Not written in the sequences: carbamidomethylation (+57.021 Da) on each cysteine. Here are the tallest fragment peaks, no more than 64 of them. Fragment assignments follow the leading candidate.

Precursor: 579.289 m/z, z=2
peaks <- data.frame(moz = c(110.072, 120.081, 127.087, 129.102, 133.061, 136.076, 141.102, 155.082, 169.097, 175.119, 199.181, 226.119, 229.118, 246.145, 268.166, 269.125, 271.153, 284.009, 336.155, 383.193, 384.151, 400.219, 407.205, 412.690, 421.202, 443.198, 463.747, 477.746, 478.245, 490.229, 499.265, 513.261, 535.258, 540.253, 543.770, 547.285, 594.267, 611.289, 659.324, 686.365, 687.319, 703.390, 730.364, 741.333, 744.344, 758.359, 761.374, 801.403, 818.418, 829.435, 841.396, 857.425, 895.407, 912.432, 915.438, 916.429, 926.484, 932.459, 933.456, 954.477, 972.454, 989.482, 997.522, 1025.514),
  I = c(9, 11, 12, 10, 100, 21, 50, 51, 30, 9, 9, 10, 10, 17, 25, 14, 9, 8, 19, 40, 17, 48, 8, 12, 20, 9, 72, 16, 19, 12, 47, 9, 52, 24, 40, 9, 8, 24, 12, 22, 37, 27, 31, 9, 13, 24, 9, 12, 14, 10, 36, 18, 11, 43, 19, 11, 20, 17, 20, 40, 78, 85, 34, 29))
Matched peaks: y1 +N = 133.06 | y2 +L = 246.15 | y4 +PG = 400.22 | y5 +F = 547.29 | y6 +R = 703.39 | y7 +D = 818.42 | y8 +N = 932.46 | y9 +G = 989.48 | y10++ +P = 543.77 | b2 +AP = 169.10 | b3 +G = 226.12 | b6 +NDR = 611.29 | b7 +F = 758.36 | b9 +PG = 912.43 | b10 +L = 1025.51 | b10++ = 513.26 | y2-NH3 = 229.12 | y4-NH3 = 383.19 | y6-NH3 = 686.37 | y8-NH3 = 915.44 | y9-NH3 = 972.45 | y10-NH3++ = 535.26 | b6-NH3 = 594.27 | b7-NH3 = 741.33 | b9-NH3 = 895.41 | a2 = 141.10 | a7 = 730.36 | a10 = 997.52 | int. PG-CO = 127.09 | int. PG = 155.08 | int. PGL = 268.17 | int. PGN = 269.13 | int. PGND = 384.15 | int. GNDR = 443.20 | int. PGNDR = 540.25 | int. PGNDRF = 687.32 | imm. F = 120.08
Peptide matches: {"APGNDRFPGLN": "confident"}
Modifications: none
Elemental formula: C50H76N16O16
Protein match: Dedicator of cytokinesis protein 8 (DOCK8, Q8NF50)
Protein positions: 1383-1393
Organism: Homo sapiens
Measured neutral mass: 1156.563 Da
Residues the ladder does not order: P8-G9

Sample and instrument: Sample organism: Homo sapiens. MS/MS fragmentation: HCD.